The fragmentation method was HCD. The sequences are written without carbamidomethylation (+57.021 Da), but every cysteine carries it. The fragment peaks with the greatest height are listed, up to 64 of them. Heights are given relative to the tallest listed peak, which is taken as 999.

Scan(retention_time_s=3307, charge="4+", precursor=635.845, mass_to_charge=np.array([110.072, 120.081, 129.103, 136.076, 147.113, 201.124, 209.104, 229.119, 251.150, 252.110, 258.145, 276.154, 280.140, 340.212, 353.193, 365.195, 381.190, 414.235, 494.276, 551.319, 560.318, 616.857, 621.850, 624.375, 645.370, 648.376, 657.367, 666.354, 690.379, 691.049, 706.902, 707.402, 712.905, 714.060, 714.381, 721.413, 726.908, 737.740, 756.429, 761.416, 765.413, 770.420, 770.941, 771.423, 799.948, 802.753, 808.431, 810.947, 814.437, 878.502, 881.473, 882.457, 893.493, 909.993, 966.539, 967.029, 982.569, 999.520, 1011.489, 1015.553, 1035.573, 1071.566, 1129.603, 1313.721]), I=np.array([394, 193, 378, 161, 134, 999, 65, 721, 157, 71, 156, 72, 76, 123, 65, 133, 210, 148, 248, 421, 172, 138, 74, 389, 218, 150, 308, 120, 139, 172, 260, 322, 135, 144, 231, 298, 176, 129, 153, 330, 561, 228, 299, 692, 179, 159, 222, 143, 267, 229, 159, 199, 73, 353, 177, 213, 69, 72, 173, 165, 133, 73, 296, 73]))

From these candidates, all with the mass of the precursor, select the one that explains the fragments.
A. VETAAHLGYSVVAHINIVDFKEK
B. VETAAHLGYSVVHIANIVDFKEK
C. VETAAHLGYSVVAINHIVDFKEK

C (VETAAHLGYSVVAINHIVDFKEK).

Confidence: confident
Interpreted peaks: {"imm(H)": 110.07, "imm(F)": 120.08, "y1-18": 129.10, "imm(Y)": 136.08, "y1": 147.11, "a2": 201.12, "internal-AH": 209.10, "b2": 229.12, "internal-HL": 251.15, "internal-NH": 252.11, "y2-18": 258.15, "y2": 276.15, "internal-AAH": 280.14, "internal-INH": 365.20, "internal-TAAH": 381.19, "y4": 551.32, "y10^2": 621.85, "y11^2": 657.37, "y5": 666.35, "y18^3": 690.38, "y12^2": 706.90, "y12^2+i": 707.40, "y19^3": 714.06, "y20^3": 737.74, "y13^2": 756.43, "y6": 765.41, "y21^3": 771.42, "y14^2": 799.95, "y22^3": 814.44, "y7": 878.50, "y15^2": 881.47, "y16^2": 909.99, "y17^2": 966.54, "b10-18": 1011.49, "y8": 1015.55, "y9": 1129.60, "y11": 1313.72}